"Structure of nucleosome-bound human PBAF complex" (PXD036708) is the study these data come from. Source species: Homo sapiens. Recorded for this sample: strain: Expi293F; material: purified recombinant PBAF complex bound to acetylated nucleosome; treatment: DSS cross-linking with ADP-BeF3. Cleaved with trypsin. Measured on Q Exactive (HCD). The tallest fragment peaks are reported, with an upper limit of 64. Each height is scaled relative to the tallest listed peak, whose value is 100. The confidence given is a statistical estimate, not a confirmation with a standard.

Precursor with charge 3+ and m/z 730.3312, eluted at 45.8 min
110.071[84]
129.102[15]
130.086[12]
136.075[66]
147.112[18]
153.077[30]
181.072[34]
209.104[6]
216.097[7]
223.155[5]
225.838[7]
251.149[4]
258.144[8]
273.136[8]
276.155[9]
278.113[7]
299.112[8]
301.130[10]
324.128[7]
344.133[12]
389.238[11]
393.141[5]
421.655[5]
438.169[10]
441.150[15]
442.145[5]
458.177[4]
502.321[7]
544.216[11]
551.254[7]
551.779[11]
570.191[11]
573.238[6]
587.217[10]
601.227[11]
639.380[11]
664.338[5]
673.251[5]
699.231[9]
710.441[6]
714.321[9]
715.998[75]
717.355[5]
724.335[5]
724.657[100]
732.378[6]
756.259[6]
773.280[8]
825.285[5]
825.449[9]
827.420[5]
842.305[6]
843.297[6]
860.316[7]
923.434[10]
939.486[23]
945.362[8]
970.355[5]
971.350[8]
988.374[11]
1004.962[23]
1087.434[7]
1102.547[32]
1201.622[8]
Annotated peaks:
- 110.071: immonium H
- 129.102: y1-H2O
- 130.086: y1-NH3
- 136.075: immonium Y
- 147.112: y1
- 153.077: a1
- 181.072: b1
- 209.104: int(AH)
- 216.097: int(SQ)
- 223.155: int(HI-CO)
- 251.149: int(HI)
- 258.144: y2-H2O
- 276.155: y2
- 278.113: int(YN)
- 324.128: int(DAH)
- 344.133: b2
- 389.238: y3
- 393.141: int(YND)
- 421.655: b7-H2O^2
- 438.169: int(NDAH)
- 441.150: b3-NH3
- 458.177: b3
- 502.321: y4
- 551.779: y9^2
- 570.191: b4-NH3
- 587.217: b4
- 639.380: y5
- 699.231: b5-NH3
- 724.335: p-H2O^3
- 724.657: p-NH3^3
- 756.259: b6-NH3
- 773.280: b6
- 825.449: y7
- 842.305: b7-H2O
- 860.316: b7
- 923.434: y16^2
- 939.486: y8
- 970.355: b8-H2O
- 971.350: b8-NH3
- 988.374: b8
- 1004.962: y17^2
- 1087.434: b9
- 1102.547: y9
- 1201.622: y10
Candidate peptides:
1. [+43.0058]-HYNEEGSQVYNDAHILEK, 90%
Theoretical neutral mass: 2187.9821 Da
Error: -4.7 ppm
Cleavages seen: 15 of 17
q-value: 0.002
Species: Homo sapiens
Precursor neutral mass: 2187.972 Da
Order not shown by the fragments: E5-G6, D12-A13